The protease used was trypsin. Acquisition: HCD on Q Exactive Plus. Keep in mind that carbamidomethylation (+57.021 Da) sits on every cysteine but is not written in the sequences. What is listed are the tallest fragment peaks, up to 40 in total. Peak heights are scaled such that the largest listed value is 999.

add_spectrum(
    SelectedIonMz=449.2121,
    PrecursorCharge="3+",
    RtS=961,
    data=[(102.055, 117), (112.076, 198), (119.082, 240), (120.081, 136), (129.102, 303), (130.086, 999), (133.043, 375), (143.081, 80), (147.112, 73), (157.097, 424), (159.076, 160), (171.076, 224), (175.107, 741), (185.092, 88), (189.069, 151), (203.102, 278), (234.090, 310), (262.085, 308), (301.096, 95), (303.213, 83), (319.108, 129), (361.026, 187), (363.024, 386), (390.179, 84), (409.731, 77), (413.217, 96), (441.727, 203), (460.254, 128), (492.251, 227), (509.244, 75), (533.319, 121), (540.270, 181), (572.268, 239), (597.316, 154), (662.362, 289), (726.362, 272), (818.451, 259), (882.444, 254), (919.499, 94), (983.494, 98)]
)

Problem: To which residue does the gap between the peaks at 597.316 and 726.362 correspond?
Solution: The residue mass of glutamate (E) is 129.043, which matches the gap of 129.046.

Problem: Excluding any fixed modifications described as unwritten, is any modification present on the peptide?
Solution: The answer is yes: oxidation on M8.

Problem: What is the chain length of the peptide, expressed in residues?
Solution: A total of 11 residues.

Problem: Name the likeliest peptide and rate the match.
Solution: TTCTGVEM[Oxidation]FRK - 0.99

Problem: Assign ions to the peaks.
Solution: immonium E at 102.055, immonium F at 120.081, y1-H2O at 129.102, y1-NH3 at 130.086, immonium C(cam) at 133.043, y1 at 147.112, int GV at 157.097, int TG at 159.076, a2 at 175.107, b2-H2O at 185.092, b2 at 203.102, int TC-CO at 234.090, int TC at 262.085, int CTG-H2O at 301.096, y2 at 303.213, int CTG at 319.108, y7-CH4SO^2 at 409.731, y6^2 at 413.217, y7^2 at 441.727, y8-CH4SO^2 at 460.254, y8^2 at 492.251, y4-CH4SO at 533.319, y9-CH4SO^2 at 540.270, y9^2 at 572.268, y4 at 597.316, y5-CH4SO at 662.362, y5 at 726.362, y7-CH4SO at 818.451, y7 at 882.444, y8-CH4SO at 919.499, y8 at 983.494

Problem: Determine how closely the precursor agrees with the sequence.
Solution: Calculated m/z 449.2128 implies an error of -1.6 ppm.

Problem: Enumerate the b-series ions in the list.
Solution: b2.

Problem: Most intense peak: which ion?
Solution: Ion y1-NH3 is the peak at m/z 130.086: the last residue (K), charge 1+ after loss of ammonia.